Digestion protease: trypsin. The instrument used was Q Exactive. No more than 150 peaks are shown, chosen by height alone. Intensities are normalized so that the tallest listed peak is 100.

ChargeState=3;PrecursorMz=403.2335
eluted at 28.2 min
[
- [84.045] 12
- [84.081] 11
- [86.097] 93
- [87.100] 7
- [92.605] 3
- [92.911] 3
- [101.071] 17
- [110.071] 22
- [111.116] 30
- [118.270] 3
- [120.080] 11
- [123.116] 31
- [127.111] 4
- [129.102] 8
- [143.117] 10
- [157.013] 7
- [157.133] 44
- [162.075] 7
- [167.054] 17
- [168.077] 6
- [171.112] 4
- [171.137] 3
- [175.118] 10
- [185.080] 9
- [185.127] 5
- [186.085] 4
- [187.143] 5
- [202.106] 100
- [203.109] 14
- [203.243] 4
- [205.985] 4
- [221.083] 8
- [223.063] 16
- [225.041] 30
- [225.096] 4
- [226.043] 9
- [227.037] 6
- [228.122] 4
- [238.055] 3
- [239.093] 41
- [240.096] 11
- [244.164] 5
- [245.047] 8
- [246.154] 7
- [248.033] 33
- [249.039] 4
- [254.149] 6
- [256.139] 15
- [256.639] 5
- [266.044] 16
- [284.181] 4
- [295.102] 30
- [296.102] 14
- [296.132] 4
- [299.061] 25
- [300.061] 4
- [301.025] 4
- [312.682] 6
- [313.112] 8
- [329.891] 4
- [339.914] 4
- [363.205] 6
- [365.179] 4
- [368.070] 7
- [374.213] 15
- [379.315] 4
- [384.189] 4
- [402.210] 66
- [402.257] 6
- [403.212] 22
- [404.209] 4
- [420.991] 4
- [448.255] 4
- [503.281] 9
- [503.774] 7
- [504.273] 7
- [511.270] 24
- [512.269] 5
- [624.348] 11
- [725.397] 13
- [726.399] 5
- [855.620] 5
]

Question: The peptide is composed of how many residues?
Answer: Residues: 11.

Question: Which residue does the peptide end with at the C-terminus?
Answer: R, that is, arginine.

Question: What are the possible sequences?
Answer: {"ALQGLTLHQAR": "very high, 99%"}

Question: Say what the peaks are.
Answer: 84.05: imm. Q-NH3, 86.10: imm. L/I, 87.10: imm. L/I M+1, 101.07: imm. Q, 110.07: imm. H, 157.13: a2, 175.12: y1, 185.13: b2, 246.15: y2, 256.14: y4(2+), 256.64: y4(2+) M+1, 312.68: y5(2+), 363.21: y6(2+), 374.21: y3, 448.26: y8(2+), 503.28: y9-H2O(2+), 503.77: y9-NH3(2+), 504.27: y9-NH3(2+) M+1, 511.27: y4, 512.27: y4 M+1, 624.35: y5, 725.40: y6, 726.40: y6 M+1

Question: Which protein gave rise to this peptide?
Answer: Uncharacterized AAA domain-containing protein ycf46 (NITMOv2_3713, A0A0K2GGL7), residues 200 to 210.

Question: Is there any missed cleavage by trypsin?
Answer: Missed cleavages: none.

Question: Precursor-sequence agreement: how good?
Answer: Referenced to the computed m/z of 403.2350, the error is -3.8 ppm.

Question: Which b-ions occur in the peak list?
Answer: b2.